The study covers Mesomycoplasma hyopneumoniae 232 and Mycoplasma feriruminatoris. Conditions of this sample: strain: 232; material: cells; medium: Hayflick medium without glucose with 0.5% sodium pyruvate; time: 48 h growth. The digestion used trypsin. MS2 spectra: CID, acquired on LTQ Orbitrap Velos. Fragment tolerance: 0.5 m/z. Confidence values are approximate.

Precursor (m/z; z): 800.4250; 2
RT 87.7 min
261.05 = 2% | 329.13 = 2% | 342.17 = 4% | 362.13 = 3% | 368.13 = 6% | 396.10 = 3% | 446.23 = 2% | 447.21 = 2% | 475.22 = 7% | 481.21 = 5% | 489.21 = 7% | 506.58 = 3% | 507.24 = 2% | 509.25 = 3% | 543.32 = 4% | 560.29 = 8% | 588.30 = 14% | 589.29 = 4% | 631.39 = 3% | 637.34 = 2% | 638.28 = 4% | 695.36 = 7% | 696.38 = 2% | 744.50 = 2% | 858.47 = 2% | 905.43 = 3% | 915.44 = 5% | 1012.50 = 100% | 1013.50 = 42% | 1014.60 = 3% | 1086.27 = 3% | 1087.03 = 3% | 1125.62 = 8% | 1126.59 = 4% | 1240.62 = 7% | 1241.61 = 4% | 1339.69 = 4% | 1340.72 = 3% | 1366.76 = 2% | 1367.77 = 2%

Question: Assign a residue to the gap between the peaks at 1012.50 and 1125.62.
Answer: The match is leucine or isoleucine (L/I): gap 113.12, residue mass 113.08.

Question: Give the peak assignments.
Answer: 638.28 (y6); 695.36 (y7); 858.47 (y8); 915.44 (y9); 1012.50 (y10); 1125.62 (y11); 1240.62 (y12); 1339.69 (y13); 261.05 (b2); 588.30 (b5); 905.43 (b8); 1366.76 (b13); 342.17 (b3-H2O); 560.29 (a5); 589.29 (b5 isotope); 696.38 (y7 isotope); 1013.50 (y10 isotope); 1126.59 (y11 isotope); 1241.61 (y12 isotope); 1340.72 (y13 isotope); 1367.77 (b13 isotope)

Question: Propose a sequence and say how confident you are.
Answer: LFVDLPGYGYAAVSK
ID confidence: very high

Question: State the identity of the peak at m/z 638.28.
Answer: That peak, m/z 638.28, is y6: the last 6 residues (YAAVSK), charge 1+.

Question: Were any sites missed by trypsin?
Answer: No.